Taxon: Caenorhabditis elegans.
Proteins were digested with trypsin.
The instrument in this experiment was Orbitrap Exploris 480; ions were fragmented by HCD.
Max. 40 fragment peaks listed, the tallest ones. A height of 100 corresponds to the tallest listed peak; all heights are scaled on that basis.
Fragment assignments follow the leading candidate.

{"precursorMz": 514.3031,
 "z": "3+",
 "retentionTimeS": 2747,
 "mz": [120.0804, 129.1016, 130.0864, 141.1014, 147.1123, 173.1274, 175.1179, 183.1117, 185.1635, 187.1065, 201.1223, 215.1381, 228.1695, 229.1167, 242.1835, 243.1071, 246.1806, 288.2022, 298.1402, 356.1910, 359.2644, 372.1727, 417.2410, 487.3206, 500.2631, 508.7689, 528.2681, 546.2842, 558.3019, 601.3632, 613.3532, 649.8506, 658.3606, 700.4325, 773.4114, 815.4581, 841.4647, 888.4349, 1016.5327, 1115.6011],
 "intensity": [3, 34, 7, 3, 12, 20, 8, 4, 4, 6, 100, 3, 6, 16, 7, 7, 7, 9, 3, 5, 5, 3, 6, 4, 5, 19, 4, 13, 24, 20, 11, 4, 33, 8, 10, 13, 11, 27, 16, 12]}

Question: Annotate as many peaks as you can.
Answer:
y1 147.1123
y2 246.1806
y3 359.2644
y4 487.3206
y5 601.3632
y6 700.4325
y7 815.4581
b2 242.1835
b5 613.3532
b7 841.4647
y1-H2O 129.1016
y1-NH3 130.0864
y2-H2O 228.1695
int NQL 356.1910
int IEE 372.1727

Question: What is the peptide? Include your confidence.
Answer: LKIEELDVNQLVK
Probability correct: 99%

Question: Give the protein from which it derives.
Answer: Proteasome subunit alpha type-3 (pas-7, Q09583), residues 179 to 191.

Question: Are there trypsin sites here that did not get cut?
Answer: The peptide has 1, after K2.

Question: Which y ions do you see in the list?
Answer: y1, y2, y3, y4, y5, y6 and y7.

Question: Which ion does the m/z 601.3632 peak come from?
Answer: The signal at m/z 601.3632 corresponds to y5, namely the last 5 residues (NQLVK), charge 1+.